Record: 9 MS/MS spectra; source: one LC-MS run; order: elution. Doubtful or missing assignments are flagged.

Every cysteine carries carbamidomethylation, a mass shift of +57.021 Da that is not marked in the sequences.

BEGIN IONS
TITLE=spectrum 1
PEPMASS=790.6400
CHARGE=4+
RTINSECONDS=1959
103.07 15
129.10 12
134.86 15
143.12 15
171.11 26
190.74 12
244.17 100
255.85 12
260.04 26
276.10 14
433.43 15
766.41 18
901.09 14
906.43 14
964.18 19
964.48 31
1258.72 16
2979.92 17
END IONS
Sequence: GLQDVTVM(ox)EPAPAWFECETSIPSVRPPK via the M+2 peak
Estimated confidence: low
Competing matches: GLQDVTVMEPAPAW(ox)FECETSIPSVRPPK via the M+2 peak - very low
Peak identities for the leading candidate: 129.10 is y1-H2O+; 143.12 is a2+; 171.11 is b2+; 244.17 is y2+

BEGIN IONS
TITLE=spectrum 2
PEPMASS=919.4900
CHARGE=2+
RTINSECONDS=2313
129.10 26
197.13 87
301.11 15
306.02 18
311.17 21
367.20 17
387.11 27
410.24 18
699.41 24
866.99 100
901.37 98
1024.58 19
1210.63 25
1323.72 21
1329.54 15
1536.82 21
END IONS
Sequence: KPPSGIARPSTSGSFGYK via the M+1 peak
Estimated confidence: low
Peak identities: 129.10 is y1-H2O+; 367.20 is y3+; 410.24 is b4+; 1323.72 is b14+

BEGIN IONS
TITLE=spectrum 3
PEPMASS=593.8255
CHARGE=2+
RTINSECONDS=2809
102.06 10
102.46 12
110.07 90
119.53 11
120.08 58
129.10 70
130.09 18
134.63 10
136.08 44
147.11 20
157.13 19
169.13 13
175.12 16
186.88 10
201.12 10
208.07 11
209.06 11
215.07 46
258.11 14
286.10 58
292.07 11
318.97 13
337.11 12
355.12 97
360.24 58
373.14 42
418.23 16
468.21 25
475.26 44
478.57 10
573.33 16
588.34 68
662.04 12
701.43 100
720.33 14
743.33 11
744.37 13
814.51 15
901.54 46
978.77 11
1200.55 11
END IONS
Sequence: (fo)-EGASILLDGRK
Estimated confidence: high
Peak identities: 102.06 is E immonium; 129.10 is y1-H2O+; 130.09 is y1-NH3+; 147.11 is y1+; 201.12 is internal SI; 215.07 is b2+; 258.11 is a3+; 286.10 is b3+; 355.12 is b4-H2O+; 360.24 is y3+; 373.14 is b4+; 468.21 is b5-H2O+; 475.26 is y4+; 588.34 is y5+; 701.43 is y6+; 814.51 is y7+; 901.54 is y8+

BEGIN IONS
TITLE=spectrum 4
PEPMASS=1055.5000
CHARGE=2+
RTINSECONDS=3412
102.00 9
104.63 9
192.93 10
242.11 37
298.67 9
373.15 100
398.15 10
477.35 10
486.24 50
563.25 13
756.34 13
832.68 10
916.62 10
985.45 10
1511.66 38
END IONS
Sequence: (fo)-NVMLLPVGSADDGAHSQNEK
Estimated confidence: low
Peak identities: 242.11 is b2+; 373.15 is b3+; 486.24 is b4+; 756.34 is y15++; 985.45 is y9+; 1511.66 is y15+

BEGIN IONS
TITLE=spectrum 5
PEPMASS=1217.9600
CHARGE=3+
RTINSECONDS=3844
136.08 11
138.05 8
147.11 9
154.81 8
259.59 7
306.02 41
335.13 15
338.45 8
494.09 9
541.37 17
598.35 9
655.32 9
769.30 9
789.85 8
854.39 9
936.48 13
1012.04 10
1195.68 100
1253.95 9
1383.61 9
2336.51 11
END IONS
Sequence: GNYLVDVDGNRM(ox)LDLYSQISSVPIGYSHPALLK via the M+1 peak
Estimated confidence: low
Peak identities: 136.08 is Y immonium; 147.11 is y1+; 335.13 is b3+; 541.37 is y5+; 598.35 is y11++; 655.32 is internal PIGYSH; 789.85 is b14++; 1195.68 is y11+

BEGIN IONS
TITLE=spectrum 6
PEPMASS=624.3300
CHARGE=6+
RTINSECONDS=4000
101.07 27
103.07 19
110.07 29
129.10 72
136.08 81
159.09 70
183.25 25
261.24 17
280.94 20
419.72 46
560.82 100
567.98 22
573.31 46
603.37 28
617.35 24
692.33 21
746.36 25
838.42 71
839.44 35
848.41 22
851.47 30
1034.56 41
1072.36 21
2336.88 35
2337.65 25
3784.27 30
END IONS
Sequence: KLMHQAALLGGLIQDAPNYGWEVAQPVPHDWRK via the M+2 peak
Estimated confidence: low
Competing matches: KLMHQAALLGGLIQDAPN(deam)YGWEVAQPVPHDWRK via the M+1 peak - very low
Peak identities for the leading candidate: 101.07 is Q immonium; 110.07 is H immonium; 129.10 is y1-H2O+; 136.08 is Y immonium; 159.09 is W immonium; 419.72 is y6++; 560.82 is b11++; 573.31 is y9-NH3++; 617.35 is b12++; 838.42 is y6+; 1034.56 is y8+

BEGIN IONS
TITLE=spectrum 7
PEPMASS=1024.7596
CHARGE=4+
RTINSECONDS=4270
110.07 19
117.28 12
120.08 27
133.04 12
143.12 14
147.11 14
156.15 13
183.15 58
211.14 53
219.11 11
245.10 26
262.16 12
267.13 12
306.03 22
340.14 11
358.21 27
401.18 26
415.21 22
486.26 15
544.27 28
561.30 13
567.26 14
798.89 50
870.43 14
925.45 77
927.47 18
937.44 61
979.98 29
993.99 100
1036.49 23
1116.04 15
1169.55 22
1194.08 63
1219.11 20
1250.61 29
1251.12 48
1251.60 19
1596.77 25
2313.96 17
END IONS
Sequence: AFITHGGAN(deam)GIYEAIYHGIPM(ox)VGIPLFADQPDNIAHMK
Estimated confidence: low
Peak identities: 110.07 is H immonium; 120.08 is F immonium; 147.11 is y1+; 183.15 is internal IP-CO; 211.14 is internal IP; 219.11 is b2+; 245.10 is internal PM(ox); 340.14 is internal AHM; 358.21 is internal PLF; 401.18 is internal PM(ox)VG; 415.21 is y3+; 544.27 is internal PLFAD; 798.89 is y14++; 925.45 is y8+; 937.44 is b18++; 993.99 is b19++; 1036.49 is y9-NH3+; 1116.04 is b21++; 1194.08 is b23++; 1250.61 is b24++; 1251.12 is b24++ iso1; 1596.77 is y14+

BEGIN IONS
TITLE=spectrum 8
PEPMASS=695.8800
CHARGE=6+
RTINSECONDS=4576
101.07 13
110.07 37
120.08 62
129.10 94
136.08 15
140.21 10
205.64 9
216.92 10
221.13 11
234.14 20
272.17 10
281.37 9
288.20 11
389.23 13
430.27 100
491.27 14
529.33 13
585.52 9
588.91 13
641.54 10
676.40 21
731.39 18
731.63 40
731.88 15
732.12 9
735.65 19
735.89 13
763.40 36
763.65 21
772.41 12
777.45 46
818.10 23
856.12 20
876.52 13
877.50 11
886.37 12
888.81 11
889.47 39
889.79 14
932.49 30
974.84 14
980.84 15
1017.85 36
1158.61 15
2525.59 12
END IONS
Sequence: GAKPHFITSSVEHDSIRLPLEHLVEEQVAAVTFVPVSK via the M+3 peak
Estimated confidence: high
Peak identities: 101.07 is a2+; 110.07 is H immonium; 120.08 is F immonium; 129.10 is y1-H2O+; 234.14 is y2+; 389.23 is y7++; 430.27 is y4+; 491.27 is b5+; 529.33 is y5+; 676.40 is y6+; 772.41 is b21+++; 777.45 is y7+; 818.10 is b22+++; 876.52 is y8+; 888.81 is b24+++; 974.84 is b26+++

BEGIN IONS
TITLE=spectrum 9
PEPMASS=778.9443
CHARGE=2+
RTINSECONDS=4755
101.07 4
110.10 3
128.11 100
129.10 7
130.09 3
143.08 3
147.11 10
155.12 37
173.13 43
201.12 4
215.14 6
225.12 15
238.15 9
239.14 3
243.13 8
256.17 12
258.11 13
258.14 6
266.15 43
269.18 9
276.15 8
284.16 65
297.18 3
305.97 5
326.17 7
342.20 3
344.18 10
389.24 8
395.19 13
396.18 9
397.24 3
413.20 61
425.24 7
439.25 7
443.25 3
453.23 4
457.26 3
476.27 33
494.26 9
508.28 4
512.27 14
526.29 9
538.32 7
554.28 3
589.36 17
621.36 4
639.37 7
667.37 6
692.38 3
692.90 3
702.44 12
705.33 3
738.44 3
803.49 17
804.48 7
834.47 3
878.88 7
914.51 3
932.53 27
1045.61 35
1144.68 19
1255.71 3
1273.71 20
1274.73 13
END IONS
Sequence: (ac)-LQEVIETLLSLEK
Estimated confidence: moderate
Peak identities: 101.07 is Q immonium; 128.11 is a1+; 129.10 is y1-H2O+; 130.09 is y1-NH3+; 147.11 is y1+; 173.13 is internal LS-CO; 201.12 is internal LS; 215.14 is internal TL; 225.12 is internal IE-H2O; 243.13 is internal IE; 256.17 is a2+; 258.11 is internal QE; 258.14 is y2-H2O+; 266.15 is b2-H2O+; 276.15 is y2+; 284.16 is b2+; 326.17 is internal IET-H2O; 342.20 is internal EVI; 344.18 is internal IET; 389.24 is y3+; 395.19 is b3-H2O+; 396.18 is b3-NH3+; 413.20 is b3+; 443.25 is internal VIET; 457.26 is internal IETL; 476.27 is y4+; 494.26 is b4-H2O+; 512.27 is b4+; 589.36 is y5+; 692.38 is y12-H2O++; 702.44 is y6+; 803.49 is y7+; 914.51 is y8-H2O+; 932.53 is y8+; 1045.61 is y9+; 1144.68 is y10+; 1255.71 is y11-H2O+; 1273.71 is y11+

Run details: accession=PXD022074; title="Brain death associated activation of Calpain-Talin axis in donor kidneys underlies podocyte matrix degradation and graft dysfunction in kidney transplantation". Organism(s): Homo sapiens. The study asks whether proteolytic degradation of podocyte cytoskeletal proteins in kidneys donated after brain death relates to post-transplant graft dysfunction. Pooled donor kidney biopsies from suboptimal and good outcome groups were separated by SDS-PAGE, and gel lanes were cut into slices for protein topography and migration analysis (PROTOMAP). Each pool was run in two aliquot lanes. Sample details: run type: fraction series; material: kidney cortex biopsy, pooled; fraction: gel slice 13. Enzyme used for proteolysis: trypsin. Which instrument? Q Exactive HF.